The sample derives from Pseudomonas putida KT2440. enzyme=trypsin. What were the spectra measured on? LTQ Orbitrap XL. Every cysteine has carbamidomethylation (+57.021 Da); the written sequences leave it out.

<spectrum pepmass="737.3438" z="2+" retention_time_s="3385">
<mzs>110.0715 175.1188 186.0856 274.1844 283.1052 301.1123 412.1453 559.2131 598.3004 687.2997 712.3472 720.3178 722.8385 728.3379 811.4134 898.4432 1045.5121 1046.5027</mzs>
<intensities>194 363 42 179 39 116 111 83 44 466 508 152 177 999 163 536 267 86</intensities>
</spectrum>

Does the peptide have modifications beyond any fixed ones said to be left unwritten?
None to report.

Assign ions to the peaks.
y1 +R = 175.1188, y5 = 598.3004, y6 +N = 712.3472, y7 +V = 811.4134, y8 +S = 898.4432, y9 +F = 1045.5121, b2 +QG = 186.0856, b3 +D = 301.1123, b3-18 = 283.1052, b4-17 = 412.1453, b5-17 = 559.2131, p-18^2+ = 728.3379, Imm-H = 110.0715

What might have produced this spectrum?
QGDQFSVNANTHR, 0.99

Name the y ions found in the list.
y1, y5, y6, y7, y8 and y9.

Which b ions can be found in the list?
b2 and b3.

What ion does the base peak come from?
The peak at m/z 728.3379 comes from p-18^2+, that is, the whole peptide after loss of water.

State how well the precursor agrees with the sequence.
The calculated m/z comes out at 737.3451, for an error of -1.8 ppm.